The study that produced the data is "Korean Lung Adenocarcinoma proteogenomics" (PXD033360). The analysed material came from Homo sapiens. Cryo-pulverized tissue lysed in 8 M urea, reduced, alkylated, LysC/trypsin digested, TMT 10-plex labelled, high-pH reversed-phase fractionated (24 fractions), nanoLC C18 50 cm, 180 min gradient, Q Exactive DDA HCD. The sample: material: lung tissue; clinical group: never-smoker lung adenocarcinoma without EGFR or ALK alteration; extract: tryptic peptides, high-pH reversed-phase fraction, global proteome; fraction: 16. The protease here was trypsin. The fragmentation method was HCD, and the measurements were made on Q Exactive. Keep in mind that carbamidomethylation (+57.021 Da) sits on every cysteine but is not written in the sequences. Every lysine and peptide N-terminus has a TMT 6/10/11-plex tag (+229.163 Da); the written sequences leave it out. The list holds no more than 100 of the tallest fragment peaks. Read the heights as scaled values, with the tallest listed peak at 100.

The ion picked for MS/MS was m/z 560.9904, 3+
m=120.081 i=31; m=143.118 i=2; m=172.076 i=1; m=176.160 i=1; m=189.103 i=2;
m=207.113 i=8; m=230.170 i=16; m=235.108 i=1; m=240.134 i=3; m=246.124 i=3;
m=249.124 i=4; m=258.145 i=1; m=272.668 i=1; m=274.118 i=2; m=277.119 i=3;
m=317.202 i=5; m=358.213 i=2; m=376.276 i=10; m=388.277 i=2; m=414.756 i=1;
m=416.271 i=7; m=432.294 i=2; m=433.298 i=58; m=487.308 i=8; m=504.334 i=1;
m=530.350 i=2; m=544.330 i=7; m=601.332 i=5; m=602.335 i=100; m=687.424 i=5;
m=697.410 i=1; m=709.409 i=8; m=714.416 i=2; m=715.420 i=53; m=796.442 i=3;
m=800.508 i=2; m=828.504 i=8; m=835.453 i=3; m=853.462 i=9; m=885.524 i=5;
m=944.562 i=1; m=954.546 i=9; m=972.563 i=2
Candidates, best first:
* SVADLLGSFEGK, probability 99%
Modified residues: only the fixed ones | Mass error: -0.4 ppm | Explained intensity: 93% | Bonds covered: 10 of 11 | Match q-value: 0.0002 | Source protein: Coiled-coil domain-containing protein 80 (CCDC80, Q76M96) | Location: 611-622 | Residues the ladder does not order: F9-E10
Interpreted peaks: F immonium (120.081), int(SF-CO) (207.113), whole tag (230.170), int(SF) (235.108), int(LGS-H2O) (240.134), int(FE-CO) (249.124), int(LGS) (258.145), y3-H2O^2 (272.668), int(FE) (277.119), b1 (317.202), y1 (376.276), a2 (388.277), b2 (416.271), y2 (433.298), b3 (487.308), y3-H2O (544.330), b4 (602.335), a5 (687.424), b5-H2O (697.410), y4 (709.409), b5 (715.420), y5 (796.442), a6 (800.508), b6 (828.504), y6-H2O (835.453), y6 (853.462), b7 (885.524), a8 (944.562), b8-H2O (954.546), b8 (972.563)